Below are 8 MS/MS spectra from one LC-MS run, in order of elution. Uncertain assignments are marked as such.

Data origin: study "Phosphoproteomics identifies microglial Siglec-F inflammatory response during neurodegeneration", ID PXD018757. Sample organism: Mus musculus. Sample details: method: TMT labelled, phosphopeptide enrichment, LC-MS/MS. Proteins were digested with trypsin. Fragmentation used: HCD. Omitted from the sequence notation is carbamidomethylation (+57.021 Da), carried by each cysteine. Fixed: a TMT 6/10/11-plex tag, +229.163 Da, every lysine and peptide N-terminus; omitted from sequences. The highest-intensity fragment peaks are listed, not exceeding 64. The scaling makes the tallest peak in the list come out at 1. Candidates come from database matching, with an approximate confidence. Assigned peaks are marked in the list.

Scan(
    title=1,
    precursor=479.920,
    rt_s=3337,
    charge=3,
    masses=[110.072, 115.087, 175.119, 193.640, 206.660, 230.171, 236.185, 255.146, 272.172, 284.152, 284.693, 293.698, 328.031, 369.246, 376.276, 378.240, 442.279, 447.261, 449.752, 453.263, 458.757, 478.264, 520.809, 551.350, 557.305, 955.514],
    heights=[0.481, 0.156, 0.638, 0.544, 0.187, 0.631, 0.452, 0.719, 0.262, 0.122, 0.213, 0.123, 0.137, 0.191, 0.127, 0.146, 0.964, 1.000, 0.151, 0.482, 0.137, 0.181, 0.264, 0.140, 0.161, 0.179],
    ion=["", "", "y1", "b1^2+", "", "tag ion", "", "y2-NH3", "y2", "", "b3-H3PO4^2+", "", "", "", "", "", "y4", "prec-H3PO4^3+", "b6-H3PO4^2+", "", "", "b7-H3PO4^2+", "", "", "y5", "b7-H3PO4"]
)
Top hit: RLS(+79.97)NTDGLPR
Certainty: tentative
Close rivals: RLSNT(+79.97)DGLPR [tentative]
Protein match: Alpha-mannosidase 2C1 (Man2c1, Q91W89)

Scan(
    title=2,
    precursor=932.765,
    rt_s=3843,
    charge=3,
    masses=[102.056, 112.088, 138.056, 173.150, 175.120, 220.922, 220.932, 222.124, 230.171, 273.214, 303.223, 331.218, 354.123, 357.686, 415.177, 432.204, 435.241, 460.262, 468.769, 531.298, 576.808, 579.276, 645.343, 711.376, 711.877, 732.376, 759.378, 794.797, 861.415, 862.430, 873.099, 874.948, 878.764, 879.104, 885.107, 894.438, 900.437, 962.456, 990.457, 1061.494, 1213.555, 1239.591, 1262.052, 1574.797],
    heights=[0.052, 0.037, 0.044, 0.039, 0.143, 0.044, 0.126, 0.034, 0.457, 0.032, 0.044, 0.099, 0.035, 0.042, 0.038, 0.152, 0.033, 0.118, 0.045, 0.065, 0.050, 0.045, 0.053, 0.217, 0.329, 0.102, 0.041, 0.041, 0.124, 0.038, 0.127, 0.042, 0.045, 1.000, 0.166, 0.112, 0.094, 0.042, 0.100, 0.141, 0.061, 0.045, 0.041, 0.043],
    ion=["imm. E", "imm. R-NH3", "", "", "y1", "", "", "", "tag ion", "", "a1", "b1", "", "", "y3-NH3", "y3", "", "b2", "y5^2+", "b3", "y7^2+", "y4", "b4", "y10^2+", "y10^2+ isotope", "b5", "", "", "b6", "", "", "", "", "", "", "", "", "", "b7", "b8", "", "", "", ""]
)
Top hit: TEANSEEAM(+15.99)S(+79.97)PATSEKFPCR
Certainty: confident
Formula: C107[13C]8H185N28[15N]2O44PS2; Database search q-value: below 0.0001

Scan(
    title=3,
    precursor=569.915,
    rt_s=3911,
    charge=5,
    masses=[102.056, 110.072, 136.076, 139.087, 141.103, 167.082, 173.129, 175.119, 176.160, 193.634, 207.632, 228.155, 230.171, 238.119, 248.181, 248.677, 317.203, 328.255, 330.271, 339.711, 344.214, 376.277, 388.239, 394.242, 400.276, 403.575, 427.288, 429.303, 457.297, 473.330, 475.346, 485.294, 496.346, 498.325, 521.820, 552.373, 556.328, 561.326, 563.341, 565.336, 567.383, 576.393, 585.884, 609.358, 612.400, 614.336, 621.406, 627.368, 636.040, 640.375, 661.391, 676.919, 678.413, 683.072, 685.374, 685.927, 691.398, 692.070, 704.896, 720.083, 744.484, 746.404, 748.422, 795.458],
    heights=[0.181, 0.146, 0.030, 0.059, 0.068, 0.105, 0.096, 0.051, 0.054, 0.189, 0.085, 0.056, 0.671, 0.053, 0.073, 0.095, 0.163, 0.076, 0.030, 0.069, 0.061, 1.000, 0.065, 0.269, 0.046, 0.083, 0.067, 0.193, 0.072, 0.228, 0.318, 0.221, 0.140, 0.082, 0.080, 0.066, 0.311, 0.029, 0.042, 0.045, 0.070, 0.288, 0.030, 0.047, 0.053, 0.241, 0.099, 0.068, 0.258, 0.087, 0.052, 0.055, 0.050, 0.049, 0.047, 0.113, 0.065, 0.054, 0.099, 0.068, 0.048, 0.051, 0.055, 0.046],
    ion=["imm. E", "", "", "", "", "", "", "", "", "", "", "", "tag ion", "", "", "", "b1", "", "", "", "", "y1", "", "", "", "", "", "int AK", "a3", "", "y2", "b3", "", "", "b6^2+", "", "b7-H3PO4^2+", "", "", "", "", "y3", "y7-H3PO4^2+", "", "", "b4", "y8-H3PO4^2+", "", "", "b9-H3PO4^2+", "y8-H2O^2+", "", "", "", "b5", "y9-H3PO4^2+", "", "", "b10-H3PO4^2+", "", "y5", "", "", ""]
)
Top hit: SPAEAKS(+79.97)PAEAKS(+79.97)PATVK
Certainty: confident
Formula: C108[13C]16H211N25[15N]4O41P2; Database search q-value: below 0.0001; Protein match: Neurofilament heavy polypeptide (Nefh, P19246)

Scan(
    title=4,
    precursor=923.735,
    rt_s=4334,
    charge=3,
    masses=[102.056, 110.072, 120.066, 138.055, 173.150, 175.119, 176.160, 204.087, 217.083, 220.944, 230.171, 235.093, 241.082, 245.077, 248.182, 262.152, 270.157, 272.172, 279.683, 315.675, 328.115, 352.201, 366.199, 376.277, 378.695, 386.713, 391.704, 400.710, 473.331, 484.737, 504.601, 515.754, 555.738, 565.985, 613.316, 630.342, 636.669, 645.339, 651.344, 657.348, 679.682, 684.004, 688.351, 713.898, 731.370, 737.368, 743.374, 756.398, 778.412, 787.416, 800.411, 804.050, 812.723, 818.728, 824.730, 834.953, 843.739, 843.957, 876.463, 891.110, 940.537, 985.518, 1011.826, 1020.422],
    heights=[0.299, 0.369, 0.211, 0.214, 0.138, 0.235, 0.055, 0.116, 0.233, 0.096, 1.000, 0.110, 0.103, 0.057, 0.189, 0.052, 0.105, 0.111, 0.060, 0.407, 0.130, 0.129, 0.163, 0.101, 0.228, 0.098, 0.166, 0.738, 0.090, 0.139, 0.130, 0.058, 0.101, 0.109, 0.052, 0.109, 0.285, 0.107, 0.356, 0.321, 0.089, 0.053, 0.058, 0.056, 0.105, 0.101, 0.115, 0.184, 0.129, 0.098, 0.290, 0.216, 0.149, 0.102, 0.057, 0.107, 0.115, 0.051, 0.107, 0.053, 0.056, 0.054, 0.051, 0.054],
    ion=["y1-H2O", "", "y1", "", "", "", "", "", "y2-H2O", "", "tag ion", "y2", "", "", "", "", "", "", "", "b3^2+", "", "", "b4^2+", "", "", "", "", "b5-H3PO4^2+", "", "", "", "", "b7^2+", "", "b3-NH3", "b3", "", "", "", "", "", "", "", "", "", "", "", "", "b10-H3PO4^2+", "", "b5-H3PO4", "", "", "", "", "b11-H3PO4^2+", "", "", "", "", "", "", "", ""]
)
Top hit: ERDTS(+79.97)PDKGELVS(+79.97)DEEEDT
Certainty: fairly confident
Formula: C101[13C]8H177N25[15N]2O52P2; Protein match: TBC1 domain family member 2B (Tbc1d2b, Q3U0J8)

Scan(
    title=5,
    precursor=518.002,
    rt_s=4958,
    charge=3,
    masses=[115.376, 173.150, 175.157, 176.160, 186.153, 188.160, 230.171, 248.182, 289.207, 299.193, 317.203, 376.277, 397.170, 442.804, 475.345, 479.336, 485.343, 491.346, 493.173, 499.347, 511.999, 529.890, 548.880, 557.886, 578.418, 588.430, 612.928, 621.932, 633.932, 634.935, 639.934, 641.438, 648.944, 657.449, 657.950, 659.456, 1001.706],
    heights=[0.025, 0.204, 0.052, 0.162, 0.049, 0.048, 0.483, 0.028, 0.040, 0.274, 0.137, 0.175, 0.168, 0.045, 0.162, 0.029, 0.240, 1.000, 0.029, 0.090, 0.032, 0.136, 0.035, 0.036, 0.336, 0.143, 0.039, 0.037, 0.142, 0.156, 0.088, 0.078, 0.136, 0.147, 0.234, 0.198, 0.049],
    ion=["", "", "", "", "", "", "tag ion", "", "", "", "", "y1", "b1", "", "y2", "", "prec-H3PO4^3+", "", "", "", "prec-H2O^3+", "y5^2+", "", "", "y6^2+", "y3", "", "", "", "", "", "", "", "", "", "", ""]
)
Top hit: S(+79.97)PLKIVK
Certainty: fairly confident
Close rivals: S(+79.97)PIKIVK [doubtful]
Formula: C61[13C]12H130N12[15N]3O18P; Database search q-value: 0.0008

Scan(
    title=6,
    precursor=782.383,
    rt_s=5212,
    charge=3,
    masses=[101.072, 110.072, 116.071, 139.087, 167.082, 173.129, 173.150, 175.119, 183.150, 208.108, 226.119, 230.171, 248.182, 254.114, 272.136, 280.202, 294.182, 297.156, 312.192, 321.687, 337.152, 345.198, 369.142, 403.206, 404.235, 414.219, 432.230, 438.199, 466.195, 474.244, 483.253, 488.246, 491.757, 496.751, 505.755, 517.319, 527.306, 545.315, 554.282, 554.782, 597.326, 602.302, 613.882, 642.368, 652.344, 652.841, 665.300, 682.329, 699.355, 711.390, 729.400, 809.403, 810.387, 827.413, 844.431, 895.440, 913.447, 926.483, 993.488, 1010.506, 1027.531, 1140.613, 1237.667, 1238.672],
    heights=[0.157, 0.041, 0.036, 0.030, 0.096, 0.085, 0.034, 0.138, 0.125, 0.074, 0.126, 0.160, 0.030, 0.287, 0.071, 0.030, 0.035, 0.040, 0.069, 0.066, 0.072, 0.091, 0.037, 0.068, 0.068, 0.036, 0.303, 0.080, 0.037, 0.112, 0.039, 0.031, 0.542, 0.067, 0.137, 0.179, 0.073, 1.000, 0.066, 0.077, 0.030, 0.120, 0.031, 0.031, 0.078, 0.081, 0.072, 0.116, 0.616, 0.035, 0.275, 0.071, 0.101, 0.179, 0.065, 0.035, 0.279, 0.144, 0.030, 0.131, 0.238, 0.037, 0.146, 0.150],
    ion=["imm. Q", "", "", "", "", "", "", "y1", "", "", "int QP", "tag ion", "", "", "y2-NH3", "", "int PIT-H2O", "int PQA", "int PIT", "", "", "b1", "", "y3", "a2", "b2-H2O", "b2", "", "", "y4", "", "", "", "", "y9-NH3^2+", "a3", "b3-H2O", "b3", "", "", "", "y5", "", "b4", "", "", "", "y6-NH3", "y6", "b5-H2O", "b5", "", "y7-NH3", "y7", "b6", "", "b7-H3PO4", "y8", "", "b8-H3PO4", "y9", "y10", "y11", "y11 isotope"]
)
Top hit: DSLPSDS(+79.97)PPITVQPQANNR
Certainty: confident
Formula: C93[13C]4H159N27[15N]O37P; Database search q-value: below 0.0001; Protein match: Late secretory pathway protein AVL9 homolog (Avl9, Q80U56)

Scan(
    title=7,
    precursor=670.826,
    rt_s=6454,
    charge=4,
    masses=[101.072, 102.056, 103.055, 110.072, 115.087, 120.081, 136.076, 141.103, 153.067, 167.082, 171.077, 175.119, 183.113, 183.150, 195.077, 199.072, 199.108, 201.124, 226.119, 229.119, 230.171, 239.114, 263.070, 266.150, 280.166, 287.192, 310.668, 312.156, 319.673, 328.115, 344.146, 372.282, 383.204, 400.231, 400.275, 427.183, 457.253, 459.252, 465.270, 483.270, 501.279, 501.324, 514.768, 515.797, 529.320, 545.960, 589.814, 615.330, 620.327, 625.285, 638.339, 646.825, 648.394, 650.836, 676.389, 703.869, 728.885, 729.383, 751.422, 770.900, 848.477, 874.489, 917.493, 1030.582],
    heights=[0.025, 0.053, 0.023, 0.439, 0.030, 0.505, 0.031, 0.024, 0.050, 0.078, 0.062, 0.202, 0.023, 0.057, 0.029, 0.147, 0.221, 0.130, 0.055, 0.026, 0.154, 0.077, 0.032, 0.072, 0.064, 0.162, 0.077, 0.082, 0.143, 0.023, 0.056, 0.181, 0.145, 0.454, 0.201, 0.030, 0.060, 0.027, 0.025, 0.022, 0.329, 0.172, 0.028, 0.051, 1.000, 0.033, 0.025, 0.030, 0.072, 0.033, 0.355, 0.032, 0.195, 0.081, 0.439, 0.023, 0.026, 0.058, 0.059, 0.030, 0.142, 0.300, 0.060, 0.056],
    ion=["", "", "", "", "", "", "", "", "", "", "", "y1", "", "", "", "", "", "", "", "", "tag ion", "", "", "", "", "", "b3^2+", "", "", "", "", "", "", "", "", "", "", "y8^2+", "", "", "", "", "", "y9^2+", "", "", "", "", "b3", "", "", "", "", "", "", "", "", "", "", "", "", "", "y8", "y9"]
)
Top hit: SM(+15.99)RS(+79.97)SSGPSISM(+15.99)TLTRMVASPR
Certainty: doubtful
Close rivals: SM(+15.99)RSS(+79.97)SGPSISM(+15.99)TLTRMVASPR [doubtful]; SM(+15.99)RSSS(+79.97)GPSISM(+15.99)TLTRMVASPR [doubtful]; SM(+15.99)RSSSGPSISM(+15.99)T(+79.97)LTRMVASPR [doubtful]

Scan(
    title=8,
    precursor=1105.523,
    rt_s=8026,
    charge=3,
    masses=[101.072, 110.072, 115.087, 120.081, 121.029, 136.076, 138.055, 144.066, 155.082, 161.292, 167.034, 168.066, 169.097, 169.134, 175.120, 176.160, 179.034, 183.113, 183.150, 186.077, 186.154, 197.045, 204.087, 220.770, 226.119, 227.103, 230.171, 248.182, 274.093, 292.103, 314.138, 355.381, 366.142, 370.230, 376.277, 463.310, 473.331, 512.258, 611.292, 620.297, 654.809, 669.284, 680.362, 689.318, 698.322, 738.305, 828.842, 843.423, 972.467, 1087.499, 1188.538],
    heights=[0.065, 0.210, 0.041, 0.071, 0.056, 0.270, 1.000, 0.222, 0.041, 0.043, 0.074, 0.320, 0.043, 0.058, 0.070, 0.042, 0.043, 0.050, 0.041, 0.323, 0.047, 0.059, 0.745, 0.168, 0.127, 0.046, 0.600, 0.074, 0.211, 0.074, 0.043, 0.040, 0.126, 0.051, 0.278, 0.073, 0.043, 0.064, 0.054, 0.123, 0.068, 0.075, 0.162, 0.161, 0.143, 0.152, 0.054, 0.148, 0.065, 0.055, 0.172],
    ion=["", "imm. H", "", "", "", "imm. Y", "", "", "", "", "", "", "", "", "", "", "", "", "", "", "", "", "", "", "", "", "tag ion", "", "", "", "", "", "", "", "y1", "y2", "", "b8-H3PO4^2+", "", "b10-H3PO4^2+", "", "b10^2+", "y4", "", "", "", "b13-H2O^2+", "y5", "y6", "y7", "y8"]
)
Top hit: HVTSNAS(+79.97)DSESSYLILITDEYGCSK
Certainty: doubtful
Close rivals: HVTS(+79.97)NASDSESSYLILITDEYGCSK [doubtful]; HVT(+79.97)SNASDSESSYLILITDEYGCSK [doubtful]
Protein match: Discs large MAGUK scaffold protein 1 (Dlg1, D3Z3B8)